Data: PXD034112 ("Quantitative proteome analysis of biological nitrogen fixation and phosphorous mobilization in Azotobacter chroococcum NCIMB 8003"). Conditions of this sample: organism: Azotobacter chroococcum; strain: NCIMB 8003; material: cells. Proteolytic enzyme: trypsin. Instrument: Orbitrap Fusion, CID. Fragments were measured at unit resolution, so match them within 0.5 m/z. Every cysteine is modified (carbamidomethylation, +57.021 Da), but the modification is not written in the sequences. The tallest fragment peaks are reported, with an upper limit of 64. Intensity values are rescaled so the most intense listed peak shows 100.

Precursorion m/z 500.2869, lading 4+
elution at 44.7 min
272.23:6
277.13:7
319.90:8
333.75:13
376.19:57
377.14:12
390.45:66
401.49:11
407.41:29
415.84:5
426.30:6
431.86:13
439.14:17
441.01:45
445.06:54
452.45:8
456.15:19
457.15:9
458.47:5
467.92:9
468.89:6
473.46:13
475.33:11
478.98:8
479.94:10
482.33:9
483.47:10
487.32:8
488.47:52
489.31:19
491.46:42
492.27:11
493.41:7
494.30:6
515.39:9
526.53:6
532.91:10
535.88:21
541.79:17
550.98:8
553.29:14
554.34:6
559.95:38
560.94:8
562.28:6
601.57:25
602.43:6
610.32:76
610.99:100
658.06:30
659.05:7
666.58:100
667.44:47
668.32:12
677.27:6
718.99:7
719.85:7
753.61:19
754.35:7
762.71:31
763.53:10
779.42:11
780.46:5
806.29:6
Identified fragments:
mz,ion
376.19,y3 +SNR
475.33,y4 +V
562.28,y5 +S
677.27,y6 +D
806.29,y7 +E
467.92,y8++ +K
559.95,y10++ +LA
610.32,y11++ +T
407.41,y11+++
445.06,y12+++ +I
456.15,b4
553.29,b5 +P
333.75,b6++ +L
779.42,b7 +I
390.45,b7++
441.01,b8++ +T
532.91,b10++ +LA
718.99,b13++ +KED
479.94,b13+++
762.71,b14++ +S
541.79,b15+++ +V
488.47,b9-H2O++
753.61,b14-H2O++
439.14,b4-NH3 or y12-H2O+++
666.58,b6 or y12++
377.14,y3 isotope
554.34,b5 isotope
780.46,b7 isotope
Proposed sequence: RVAEPLITLAKEDSVSNR (firm)
Mods: none; Calculated mass: 1997.0906 Da; Precursor mass error: +14.0 ppm; Intensity explained: 59%; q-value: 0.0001; Observed mass: 1997.118 Da; Order not fixed by the main ion series: R1-E4, L9-A10, S16-R18